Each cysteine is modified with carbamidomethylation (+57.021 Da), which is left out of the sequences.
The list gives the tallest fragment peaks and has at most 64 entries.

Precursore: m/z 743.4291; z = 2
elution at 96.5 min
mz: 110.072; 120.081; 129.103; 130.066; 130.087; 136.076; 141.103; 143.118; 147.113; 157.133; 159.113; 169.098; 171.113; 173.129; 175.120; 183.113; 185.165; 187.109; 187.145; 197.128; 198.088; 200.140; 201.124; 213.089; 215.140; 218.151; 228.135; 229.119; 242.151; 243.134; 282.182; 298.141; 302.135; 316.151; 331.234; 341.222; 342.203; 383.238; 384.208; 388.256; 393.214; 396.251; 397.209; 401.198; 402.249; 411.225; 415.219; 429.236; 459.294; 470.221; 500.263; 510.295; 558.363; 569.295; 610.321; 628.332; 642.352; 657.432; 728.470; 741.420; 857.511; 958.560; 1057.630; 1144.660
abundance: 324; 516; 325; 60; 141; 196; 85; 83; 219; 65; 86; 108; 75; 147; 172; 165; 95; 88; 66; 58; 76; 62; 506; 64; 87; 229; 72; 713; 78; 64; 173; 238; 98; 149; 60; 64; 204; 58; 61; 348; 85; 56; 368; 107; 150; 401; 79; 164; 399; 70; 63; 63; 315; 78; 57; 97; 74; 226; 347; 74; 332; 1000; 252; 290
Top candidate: LDLSVTEAVVAGIAK
Confidence: near certain
Mass error: -0.9 ppm
Cleavages seen: 13 of 14
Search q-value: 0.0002
Order not fixed by the main ion series: L1-D2
Fragment ions: 129.103 = y1-H2O | 130.087 = y1-NH3 | 143.118 = internal-AV-CO | 147.113 = y1 | 159.113 = internal-SV-CO | 169.098 = internal-SV-H2O | 171.113 = internal-AV | 187.109 = internal-SV | 200.140 = y2-H2O | 201.124 = a2 | 218.151 = y2 | 228.135 = internal-VAG | 229.119 = b2 | 242.151 = internal-AGI | 298.141 = internal-DLS-H2O | 302.135 = internal-TEA | 316.151 = internal-DLS | 331.234 = y3 | 341.222 = internal-AVVA | 342.203 = b3 | 388.256 = y4 | 411.225 = b4-H2O | 415.219 = internal-DLSV | 429.236 = b4 | 459.294 = y5 | 510.295 = b5-H2O | 558.363 = y6 | 657.432 = y7 | 728.470 = y8 | 857.511 = y9 | 958.560 = y10 | 1057.630 = y11 | 1144.660 = y12

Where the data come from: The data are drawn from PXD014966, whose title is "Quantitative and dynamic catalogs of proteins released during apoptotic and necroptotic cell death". Sample species: Homo sapiens. Digest: trypsin. The spectra were recorded with HCD fragmentation.